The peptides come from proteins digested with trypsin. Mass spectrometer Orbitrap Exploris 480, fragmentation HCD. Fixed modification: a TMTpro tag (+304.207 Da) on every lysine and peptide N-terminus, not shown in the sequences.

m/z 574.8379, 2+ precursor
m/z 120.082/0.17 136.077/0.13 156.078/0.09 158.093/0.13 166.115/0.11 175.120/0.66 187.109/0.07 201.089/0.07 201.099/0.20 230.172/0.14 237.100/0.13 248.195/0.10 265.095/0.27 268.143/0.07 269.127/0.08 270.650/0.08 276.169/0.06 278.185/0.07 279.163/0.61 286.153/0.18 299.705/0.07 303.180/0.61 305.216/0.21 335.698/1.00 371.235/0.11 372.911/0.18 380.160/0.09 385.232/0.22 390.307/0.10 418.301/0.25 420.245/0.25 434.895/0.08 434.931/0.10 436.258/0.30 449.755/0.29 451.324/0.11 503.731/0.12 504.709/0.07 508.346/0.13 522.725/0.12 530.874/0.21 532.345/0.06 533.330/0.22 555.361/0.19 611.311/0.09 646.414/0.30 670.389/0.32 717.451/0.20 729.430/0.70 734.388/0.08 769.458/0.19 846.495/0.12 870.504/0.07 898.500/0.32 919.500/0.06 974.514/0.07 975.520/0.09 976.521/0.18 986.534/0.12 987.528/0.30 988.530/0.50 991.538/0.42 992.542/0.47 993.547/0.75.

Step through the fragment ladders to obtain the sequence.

With a charge of 2+, the precursor at m/z 574.8379 amounts to 1147.661 Da as a neutral molecule.

y series (read from the C-terminus; start 19.018, water plus a proton):
y1 175.120: +156.102 = R
y2 303.180: +128.060 = Q
y 729.430: +426.250 = unidentified residues
End of the y ladder to MH+: 419.24 = D with the terminal +304.21

b series | from N-terminus | start H+ (1.007):
b1 420.245: +419.238 = D with the terminal +304.21
b2 533.330: +113.085 = L/I
b3 646.414: +113.084 = L/I
b4 717.451: +71.037 = A
b5 846.495: +129.044 = E
End of the b ladder to MH+ - H2O: 284.16 = maybe Q + R; order not shown

Peptide matched to the spectrum: DLLAEQR, computed mass 1147.652 Da. The mass differences alone cannot distinguish L from I.

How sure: 0.99
Identified fragments: y1-NH3 158.093, y1 175.120, y2-NH3 286.153, y2 303.180, cleaved tag 305.216, b1 420.245, b2 533.330, b3 646.414, b4 717.451, y6 729.430, b5 846.495